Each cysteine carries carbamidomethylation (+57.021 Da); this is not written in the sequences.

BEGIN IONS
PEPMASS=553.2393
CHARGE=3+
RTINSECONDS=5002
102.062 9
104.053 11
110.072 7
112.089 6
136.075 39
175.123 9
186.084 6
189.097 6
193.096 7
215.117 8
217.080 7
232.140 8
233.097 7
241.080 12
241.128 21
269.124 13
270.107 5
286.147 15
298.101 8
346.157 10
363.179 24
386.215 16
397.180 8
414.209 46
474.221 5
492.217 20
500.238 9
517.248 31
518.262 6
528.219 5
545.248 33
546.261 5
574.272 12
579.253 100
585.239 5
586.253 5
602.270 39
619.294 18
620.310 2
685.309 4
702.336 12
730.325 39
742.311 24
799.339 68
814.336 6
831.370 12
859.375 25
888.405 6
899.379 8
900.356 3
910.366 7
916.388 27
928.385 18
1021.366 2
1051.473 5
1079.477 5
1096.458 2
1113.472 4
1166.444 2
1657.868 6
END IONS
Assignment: REQMGQEGYSEMGR
Reliability: secure
Could also be: none found
Theoretical neutral mass: 1656.6984 Da
Precursor mass error: -1.4 ppm
Bonds covered: 11 of 13
Measured neutral mass: 1656.696 Da
Residues whose order the peaks leave open: R1-E2, G13-R14
Assigned peaks: y2 at 232.14; y3 at 363.18; y4 at 492.22; y5 at 579.25; y6 at 742.31; y7 at 799.34; y8 at 928.39; y10 at 1113.47; b2 at 286.15; b3 at 414.21; b4 at 545.25; b5 at 602.27; b6 at 730.33; b7 at 859.38; b8 at 916.39; b9 at 1079.48; y2-17 at 215.12; y3-17 at 346.16; y4-18 at 474.22; y8-18 at 910.37; b2-17 at 269.12; b3-17 at 397.18; b4-17 at 528.22; b5-17 at 585.24; b8-17 at 899.38; a3 at 386.22; a5 at 574.27; a6 at 702.34; a7 at 831.37; internal-SE at 217.08; imm M at 104.05; imm Y at 136.08

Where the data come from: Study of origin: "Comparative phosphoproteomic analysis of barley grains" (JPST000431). The study asks how abscisic acid signalling through protein phosphorylation changes during after-ripening, when barley seed dormancy is lost. Phosphoproteomes of embryos from barley grains were compared. Experimental condition: organism: Hordeum vulgare; material: seed embryo; extract: phosphopeptide enrichment (HAMMOC). Enzyme: trypsin. For these measurements the instrument was TripleTOF 5600.